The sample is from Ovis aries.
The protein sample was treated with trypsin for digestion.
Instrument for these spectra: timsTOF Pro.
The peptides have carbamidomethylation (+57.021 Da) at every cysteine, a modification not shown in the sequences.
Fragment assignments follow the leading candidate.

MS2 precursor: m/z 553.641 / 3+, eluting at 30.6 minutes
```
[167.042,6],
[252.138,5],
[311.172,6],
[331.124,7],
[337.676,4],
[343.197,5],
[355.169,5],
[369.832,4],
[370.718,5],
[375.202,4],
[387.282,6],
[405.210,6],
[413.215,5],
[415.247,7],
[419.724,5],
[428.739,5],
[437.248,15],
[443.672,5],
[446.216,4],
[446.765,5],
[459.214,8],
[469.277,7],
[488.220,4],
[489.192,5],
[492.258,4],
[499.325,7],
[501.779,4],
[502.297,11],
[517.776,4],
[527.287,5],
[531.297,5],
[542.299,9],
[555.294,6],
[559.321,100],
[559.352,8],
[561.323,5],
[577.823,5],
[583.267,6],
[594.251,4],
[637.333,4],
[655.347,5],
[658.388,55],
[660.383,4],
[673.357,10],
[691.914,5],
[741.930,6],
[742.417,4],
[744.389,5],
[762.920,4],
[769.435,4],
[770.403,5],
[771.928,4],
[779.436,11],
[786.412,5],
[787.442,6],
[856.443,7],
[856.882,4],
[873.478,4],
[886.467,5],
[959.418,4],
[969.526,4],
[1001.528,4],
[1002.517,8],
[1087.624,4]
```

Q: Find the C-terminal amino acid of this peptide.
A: It is arginine (R).

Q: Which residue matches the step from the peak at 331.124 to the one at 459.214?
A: The residue mass of lysine (K) is 128.095, which matches the gap of 128.090.

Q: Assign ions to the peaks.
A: 502.297 -> y4 | 559.321 -> y5 +G | 658.388 -> y6 +V | 437.248 -> y8^2 +SQ | 1087.624 -> y10 +TL | 779.436 -> y15^2 | 331.124 -> b4 | 459.214 -> b5 +K | 673.357 -> b7 +IT | 873.478 -> b9 +LS | 1001.528 -> b10 +Q | 542.299 -> y5-17 | 769.435 -> y7-17 | 969.526 -> y9-17 | 741.930 -> y14-18^2 | 742.417 -> y14-17^2 | 655.347 -> b7-18 | 856.443 -> b9-17 | 492.258 -> b10-18^2

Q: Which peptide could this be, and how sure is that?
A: TGDGKITLSQVGDVLR
Match confidence: very strong, 99%

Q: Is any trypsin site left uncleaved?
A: n = 1; after K5.

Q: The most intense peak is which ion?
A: The ion y5 accounts for m/z 559.321: the last 5 residues (GDVLR), charge 1+.

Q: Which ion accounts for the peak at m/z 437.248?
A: The peak at m/z 437.248 comes from y8^2, that is, the last 8 residues (SQVGDVLR), charge 2+.